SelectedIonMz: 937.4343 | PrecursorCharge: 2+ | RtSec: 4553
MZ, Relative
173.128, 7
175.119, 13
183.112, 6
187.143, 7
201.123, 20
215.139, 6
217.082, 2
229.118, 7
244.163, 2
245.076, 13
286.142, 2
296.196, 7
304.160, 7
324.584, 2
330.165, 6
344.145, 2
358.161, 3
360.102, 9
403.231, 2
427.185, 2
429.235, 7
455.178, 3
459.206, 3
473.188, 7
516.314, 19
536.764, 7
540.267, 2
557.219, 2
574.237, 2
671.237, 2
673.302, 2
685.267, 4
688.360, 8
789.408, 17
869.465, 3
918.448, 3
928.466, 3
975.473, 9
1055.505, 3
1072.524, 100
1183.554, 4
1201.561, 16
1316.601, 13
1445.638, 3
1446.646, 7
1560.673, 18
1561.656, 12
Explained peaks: a2 = 173.128; y1 = 175.119; b2-H2O = 183.112; int. TI-CO = 187.143; b2 = 201.123; int. TI = 215.139; int. DE-CO = 217.082; int. ID = 229.118; int. DE = 245.076; int. GDL = 286.142; b3-H2O = 296.196; y2 = 304.160; int. TID = 330.165; int. IDE = 358.161; int. DED = 360.102; y3 = 403.231; b4 = 429.235; int. TIDE = 459.206; int. IDED = 473.188; y4 = 516.314; y10++ = 536.764; b5-H2O = 540.267; int. PGETGD = 557.219; b6 = 673.302; y6 = 688.360; y7 = 789.408; y8 = 918.448; y9 = 975.473; y10-NH3 = 1055.505; y10 = 1072.524; y11-H2O = 1183.554; y11 = 1201.561; y12 = 1316.601; y13 = 1445.638; y14 = 1560.673
Ranked matches:
1. VTIDEDEPGETGDLVER (99%)
Modified residues: none
Chemical formula: C77H124N20O34
Calculated mass: 1872.8589 Da
Mass error: -2.6 ppm
Share of listed intensity explained: 89%
Source protein: DNA topoisomerase 4 subunit B (parE, Q5LU07)
Protein's organism: Ruegeria pomeroyi
Residues the ladder does not order: V1-T2, G12-D13

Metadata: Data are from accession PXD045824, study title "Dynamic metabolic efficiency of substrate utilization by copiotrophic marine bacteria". Species listed for the study: Alteromonas macleodii and Ruegeria pomeroyi DSS-3. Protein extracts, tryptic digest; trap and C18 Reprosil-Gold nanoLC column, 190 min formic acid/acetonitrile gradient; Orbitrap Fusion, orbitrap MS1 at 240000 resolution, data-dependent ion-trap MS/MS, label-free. Experimental condition: strain: DSS-3; material: cells; medium: acetate. Proteins were subjected to digestion with trypsin. Data acquired on Orbitrap Fusion.